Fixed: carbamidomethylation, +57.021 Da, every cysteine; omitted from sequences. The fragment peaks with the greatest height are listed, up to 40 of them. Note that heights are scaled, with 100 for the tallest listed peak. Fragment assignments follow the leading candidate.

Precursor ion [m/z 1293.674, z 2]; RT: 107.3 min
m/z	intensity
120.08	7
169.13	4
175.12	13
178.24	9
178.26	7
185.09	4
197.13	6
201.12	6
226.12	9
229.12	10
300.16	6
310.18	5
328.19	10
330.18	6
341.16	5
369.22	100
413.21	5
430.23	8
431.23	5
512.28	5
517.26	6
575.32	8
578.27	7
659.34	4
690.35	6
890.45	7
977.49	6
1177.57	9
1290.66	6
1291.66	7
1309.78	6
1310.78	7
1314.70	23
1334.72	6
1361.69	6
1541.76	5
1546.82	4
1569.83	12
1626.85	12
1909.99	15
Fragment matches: 175.12 y1 +R | 369.22 y3 +PP | 890.45 y8 | 1314.70 y12 | 1569.83 y15 +PSA | 1626.85 y16 +G | 1909.99 y18 +PW | 229.12 b2 +EV | 328.19 b3 +V | 310.18 b3-H2O | 659.34 b6-H2O | 201.12 a2 | 185.09 int. PS | 300.16 int. TTP | 120.08 immonium F
Best match: EVVFTTPWGPSAPLTLFTTGDPPR
Confidence in the match: 0.90
Alternatives: nothing close
Molecular formula: C121H180N28O35 | Share of listed intensity explained: 60% | Measured neutral mass: 2585.333 Da | Residues whose order the peaks leave open: E1-V2, F4-T6, P7-W8, P10-A12, P13-L16, F17-D21

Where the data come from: Sample species: Moorella thermoacetica ATCC 39073. Sample details: strain: ATCC 39073. Proteins were proteolysed with trypsin. Setup: Orbitrap Fusion Lumos, HCD.